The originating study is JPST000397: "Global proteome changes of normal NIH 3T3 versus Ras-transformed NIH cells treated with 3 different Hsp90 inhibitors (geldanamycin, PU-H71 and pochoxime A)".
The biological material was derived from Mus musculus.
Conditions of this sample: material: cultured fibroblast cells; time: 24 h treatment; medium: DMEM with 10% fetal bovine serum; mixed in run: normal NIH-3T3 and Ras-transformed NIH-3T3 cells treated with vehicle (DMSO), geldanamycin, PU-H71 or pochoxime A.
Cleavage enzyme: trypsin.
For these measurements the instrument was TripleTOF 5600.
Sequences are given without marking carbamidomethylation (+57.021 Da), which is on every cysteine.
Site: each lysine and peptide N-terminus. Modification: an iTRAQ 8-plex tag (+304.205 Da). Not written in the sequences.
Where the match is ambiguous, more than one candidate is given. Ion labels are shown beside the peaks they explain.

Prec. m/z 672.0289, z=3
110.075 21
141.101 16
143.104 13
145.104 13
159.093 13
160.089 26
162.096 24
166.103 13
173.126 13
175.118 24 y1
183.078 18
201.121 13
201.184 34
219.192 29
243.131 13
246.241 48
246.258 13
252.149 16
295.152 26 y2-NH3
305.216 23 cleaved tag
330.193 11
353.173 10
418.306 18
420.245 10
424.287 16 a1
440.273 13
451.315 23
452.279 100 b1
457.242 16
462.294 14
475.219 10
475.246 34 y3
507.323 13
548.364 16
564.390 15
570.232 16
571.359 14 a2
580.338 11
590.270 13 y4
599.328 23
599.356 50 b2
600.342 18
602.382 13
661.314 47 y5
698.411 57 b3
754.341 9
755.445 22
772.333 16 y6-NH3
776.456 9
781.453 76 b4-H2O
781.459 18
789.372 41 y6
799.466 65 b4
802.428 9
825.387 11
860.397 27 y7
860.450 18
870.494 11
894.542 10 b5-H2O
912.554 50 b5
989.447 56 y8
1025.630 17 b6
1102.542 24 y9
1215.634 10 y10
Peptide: FFVTLLEAQADYHR - 0.99
Modified residues: only the fixed ones
Chemical formula: C87[13C]7H140N23[15N]O25
Error: +1.1 ppm
Explained intensity: 53%
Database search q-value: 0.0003
Species: Mus musculus
Precursor neutral mass: 2013.065 Da
Order not shown by the fragments: Y12-H13